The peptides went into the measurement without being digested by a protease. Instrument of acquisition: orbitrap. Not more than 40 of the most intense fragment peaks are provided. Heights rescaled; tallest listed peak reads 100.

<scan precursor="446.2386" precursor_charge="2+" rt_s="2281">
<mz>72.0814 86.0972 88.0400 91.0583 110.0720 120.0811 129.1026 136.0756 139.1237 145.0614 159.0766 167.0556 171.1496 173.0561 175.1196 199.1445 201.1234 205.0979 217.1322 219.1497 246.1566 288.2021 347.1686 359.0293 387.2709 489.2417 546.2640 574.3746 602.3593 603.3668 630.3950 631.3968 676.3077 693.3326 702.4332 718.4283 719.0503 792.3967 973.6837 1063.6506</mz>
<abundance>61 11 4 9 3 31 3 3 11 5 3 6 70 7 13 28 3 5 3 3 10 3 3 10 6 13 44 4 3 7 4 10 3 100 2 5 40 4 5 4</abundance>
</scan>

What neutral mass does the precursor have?
Applying (m/z − 1.00728) × 2 yields 890.463 Da.

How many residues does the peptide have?
Length: 9 residues.

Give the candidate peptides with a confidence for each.
VVFGGGEAR
Confidence: confident

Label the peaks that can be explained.
175.1196: y(1) | 246.1566: y(2) | 489.2417: y(5) | 546.2640: y(6) | 693.3326: y(7) | 347.1686: y(7) 2+ | 792.3967: y(8) | 199.1445: b(2) | 676.3077: y(7)-NH3 | 171.1496: a(2) | 205.0979: int FG | 72.0814: V immonium | 120.0811: F immonium

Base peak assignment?
Ion y(7) is the peak at m/z 693.3326: the last 7 residues (FGGGEAR), charge 1+.